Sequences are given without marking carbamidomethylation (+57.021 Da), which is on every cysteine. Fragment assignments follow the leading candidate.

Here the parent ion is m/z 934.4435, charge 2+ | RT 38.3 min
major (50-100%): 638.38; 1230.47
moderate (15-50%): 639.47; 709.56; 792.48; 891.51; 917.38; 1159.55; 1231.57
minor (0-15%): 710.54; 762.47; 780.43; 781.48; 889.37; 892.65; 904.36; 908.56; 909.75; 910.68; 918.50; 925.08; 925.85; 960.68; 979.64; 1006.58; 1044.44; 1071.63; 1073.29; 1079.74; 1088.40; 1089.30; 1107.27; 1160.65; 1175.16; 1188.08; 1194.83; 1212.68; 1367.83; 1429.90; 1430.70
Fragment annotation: y5 (638.38), y5 isotope (639.47), y6 (709.56), y6 isotope (710.54), y7-H2O (762.47), y7 (780.43), y7 isotope (781.48), b8 (889.37), y8-NH3 (891.51), y8-NH3 isotope (892.65), y8 (908.56), y8 isotope (909.75), y9 (979.64), b10-NH3 (1071.63), b10 (1088.40), b11 (1159.55), b11 isotope (1160.65), b12-H2O (1212.68), b12 (1230.47), b12 isotope (1231.57)
Candidates, best first: {"AEETSEELAQAAPLCSR[Label:13C(6)]": 0.90}
Mods: a heavy SILAC label on R17 | Monoisotopic mass: 1866.8725 Da | Precursor mass error: -0.0 ppm | Matched intensity: 71% | Bonds covered: 5 of 16 | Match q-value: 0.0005 | Taxon: Mus musculus | Neutral mass: 1866.872 Da | Order not shown by the fragments: A1-L8, P13-R17

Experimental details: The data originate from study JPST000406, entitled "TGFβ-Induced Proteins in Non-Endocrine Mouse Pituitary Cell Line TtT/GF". The sample under study is from Mus musculus. The enzyme used for digestion was trypsin. Instrument used: LTQ Orbitrap. MS2 resolution: low (0.5 m/z tolerance).